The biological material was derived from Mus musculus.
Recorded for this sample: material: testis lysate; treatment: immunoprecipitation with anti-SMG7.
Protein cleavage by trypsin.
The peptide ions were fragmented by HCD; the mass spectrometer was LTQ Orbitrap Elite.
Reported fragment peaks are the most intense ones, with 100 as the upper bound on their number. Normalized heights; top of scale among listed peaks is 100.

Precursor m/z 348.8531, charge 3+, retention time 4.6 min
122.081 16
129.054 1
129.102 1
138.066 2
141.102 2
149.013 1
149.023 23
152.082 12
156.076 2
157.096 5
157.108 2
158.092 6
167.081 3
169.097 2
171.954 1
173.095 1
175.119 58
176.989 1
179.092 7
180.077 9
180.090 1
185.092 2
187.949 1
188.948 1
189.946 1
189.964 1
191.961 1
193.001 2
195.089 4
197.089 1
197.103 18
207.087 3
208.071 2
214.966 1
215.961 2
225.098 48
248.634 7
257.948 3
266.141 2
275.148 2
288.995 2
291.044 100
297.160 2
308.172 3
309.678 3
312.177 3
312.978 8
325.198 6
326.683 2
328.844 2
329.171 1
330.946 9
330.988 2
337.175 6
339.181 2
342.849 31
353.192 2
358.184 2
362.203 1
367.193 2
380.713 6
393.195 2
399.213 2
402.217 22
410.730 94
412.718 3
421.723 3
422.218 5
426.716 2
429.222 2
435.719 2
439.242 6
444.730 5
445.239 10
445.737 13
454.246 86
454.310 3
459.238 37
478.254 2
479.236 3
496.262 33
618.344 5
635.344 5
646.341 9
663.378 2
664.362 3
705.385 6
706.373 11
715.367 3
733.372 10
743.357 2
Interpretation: HSPARPSHR 99%
Modified residues: none
Elemental formula: C43H69N19O12
Monoisotopic mass: 1043.5373 Da
Error: +0.2 ppm
Neutral mass: 1043.537 Da
Order not fixed by the main ion series: none
Peak labels: y7^2 = 410.730, y8^2 = 454.246, y1 = 175.119, b2 = 225.098, y4 = 496.262, precursor-H2O^3 = 342.849, y7-NH3^2 = 402.217, a2 = 197.103, y8-NH3^2 = 445.737, y6-NH3 = 706.373, b7 = 733.372, y8-H2O^2 = 445.239, b6 = 646.341, y4^2 = 248.634, y1-NH3 = 158.092, int PAR = 325.198, y6-H2O = 705.385, a6 = 618.344, int SP-CO = 157.096, b2-H2O = 207.087, int SP-H2O = 167.081, y4-NH3 = 479.236, b7-H2O = 715.367, y2 = 312.177, int PA = 169.097, b7^2 = 367.193, y4-H2O = 478.254, y3 = 399.213, b8-H2O^2 = 426.716, b8^2 = 435.719, int SP = 185.092, y1-H2O = 157.108, b7-H2O^2 = 358.184, b5-H2O^2 = 266.141, b5^2 = 275.148, int PA-CO = 141.102, y5^2 = 326.683, y6^2 = 362.203